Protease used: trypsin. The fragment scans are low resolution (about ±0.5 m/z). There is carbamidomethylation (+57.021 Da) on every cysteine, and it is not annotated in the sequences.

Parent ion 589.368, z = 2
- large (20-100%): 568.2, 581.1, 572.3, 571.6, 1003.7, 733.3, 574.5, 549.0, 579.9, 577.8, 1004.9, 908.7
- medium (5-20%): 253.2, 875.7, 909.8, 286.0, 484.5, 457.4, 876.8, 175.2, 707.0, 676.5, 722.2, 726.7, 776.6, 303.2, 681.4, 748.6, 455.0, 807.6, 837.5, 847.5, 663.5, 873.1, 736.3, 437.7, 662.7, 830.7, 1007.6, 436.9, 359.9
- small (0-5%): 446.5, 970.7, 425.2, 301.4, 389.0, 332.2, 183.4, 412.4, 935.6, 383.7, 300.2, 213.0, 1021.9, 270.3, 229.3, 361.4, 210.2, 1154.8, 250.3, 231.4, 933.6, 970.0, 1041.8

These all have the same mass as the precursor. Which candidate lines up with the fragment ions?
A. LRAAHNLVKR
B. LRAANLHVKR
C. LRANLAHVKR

A = LRAAHNLVKR. Matches among the b and y ions: 15 for A, 12 for B and 11 for C.

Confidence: firm, 99%
Identified fragments: 175.2 is y1 | 253.2 is b2-NH3 | 270.3 is b2 | 303.2 is y2 | 412.4 is b4 | 455.0 is y8^2 | 663.5 is b6 | 776.6 is b7 | 837.5 is y7 | 875.7 is b8 | 876.8 is b8 iso1 | 908.7 is y8 | 909.8 is y8 iso1 | 1003.7 is b9